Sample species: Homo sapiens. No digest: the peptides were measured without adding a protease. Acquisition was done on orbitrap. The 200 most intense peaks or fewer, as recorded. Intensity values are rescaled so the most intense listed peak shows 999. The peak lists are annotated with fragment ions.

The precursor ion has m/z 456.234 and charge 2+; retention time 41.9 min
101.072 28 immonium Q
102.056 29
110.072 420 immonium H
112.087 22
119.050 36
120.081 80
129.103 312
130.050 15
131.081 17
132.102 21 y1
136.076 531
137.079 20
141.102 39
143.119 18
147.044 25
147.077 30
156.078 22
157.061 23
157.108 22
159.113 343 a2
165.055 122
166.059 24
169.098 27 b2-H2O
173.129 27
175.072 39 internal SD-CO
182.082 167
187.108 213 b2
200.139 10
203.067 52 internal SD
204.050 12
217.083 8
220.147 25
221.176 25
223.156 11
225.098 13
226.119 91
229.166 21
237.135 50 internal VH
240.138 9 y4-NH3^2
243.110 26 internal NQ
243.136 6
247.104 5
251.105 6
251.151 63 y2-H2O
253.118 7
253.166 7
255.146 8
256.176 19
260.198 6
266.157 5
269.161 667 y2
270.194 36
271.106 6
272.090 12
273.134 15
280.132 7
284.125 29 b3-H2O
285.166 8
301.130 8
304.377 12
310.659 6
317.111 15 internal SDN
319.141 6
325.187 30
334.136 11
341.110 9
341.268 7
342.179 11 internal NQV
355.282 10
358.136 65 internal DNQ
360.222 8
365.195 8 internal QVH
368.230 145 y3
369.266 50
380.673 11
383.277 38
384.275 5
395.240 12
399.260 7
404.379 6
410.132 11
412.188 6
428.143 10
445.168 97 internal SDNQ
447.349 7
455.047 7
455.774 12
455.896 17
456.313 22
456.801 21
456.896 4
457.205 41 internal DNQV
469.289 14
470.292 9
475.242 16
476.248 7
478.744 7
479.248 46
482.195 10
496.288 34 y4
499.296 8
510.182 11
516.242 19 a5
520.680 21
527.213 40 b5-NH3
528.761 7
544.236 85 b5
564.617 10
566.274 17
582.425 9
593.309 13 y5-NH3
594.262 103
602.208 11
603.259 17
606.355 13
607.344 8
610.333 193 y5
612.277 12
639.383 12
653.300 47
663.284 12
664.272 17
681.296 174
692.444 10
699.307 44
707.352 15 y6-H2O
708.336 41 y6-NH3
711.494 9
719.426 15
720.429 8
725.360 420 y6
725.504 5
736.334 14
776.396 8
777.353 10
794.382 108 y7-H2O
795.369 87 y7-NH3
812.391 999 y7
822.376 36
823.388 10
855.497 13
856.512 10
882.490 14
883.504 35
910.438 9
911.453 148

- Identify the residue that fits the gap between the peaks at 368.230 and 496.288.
  The gap amounts to 128.058; the matching residue is glutamine (Q) at residue mass 128.059.

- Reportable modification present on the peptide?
  No.

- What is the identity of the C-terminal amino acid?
  Leucine or isoleucine, i.e. L/I.

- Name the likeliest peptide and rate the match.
  * VSDNQVHL (prob. 99%)